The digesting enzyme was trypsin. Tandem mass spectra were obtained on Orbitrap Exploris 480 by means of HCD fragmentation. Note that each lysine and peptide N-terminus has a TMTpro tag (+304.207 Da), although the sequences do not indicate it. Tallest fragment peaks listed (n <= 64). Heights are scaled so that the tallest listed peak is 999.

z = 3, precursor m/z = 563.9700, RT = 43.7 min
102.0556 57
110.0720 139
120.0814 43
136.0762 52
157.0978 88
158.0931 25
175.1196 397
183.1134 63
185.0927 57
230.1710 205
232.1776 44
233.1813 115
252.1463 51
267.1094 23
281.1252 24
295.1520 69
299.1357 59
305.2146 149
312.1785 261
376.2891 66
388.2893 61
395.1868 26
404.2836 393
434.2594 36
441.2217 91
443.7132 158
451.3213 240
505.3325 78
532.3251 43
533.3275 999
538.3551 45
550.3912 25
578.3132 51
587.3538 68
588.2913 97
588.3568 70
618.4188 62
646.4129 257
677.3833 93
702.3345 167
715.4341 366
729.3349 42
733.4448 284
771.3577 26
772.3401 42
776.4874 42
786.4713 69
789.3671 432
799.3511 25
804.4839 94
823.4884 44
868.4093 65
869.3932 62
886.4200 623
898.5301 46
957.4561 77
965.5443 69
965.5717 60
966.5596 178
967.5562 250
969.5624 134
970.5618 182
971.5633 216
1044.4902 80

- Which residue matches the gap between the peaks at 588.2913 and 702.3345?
  The distance between the peaks is 114.0432, which fits the residue mass of asparagine (N), 114.0429.

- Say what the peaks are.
  * 102.06 = immonium E
* 110.07 = immonium H
* 120.08 = immonium F
* 157.10 = int. PS-CO
* 158.09 = y1-NH3
* 175.12 = y1
* 185.09 = int. PS
* 267.11 = int. EH
* 281.13 = int. PSN-H2O
* 295.15 = y2-NH3
* 299.14 = int. PSN
* 305.21 = whole tag
* 312.18 = y2
* 376.29 = a1
* 395.19 = y6^2
* 404.28 = b1
* 441.22 = y3
* 443.71 = y7^2
* 505.33 = a2
* 533.33 = b2
* 588.29 = y4
* 618.42 = a3
* 646.41 = b3
* 702.33 = y5
* 715.43 = b4-H2O
* 733.44 = b4
* 771.36 = y6-H2O
* 772.34 = y6-NH3
* 776.49 = a5
* 786.47 = b5-H2O
* 789.37 = y6
* 804.48 = b5
* 868.41 = y7-H2O
* 869.39 = y7-NH3
* 886.42 = y7
* 957.46 = y8
* 970.56 = b7-H2O
* 971.56 = b7-H2O isotope
* 1044.49 = y9

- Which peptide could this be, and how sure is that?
  1) VEISAPSNFEHR [very strong, 99%]

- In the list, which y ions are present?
  y1, y2, y3, y4, y5, y6, y7, y8 and y9.

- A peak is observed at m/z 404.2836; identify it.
  m/z 404.2836 is b1: the first residue (V), charge 1+.

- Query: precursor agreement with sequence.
  Calculated m/z 563.9675 implies an error of +4.4 ppm.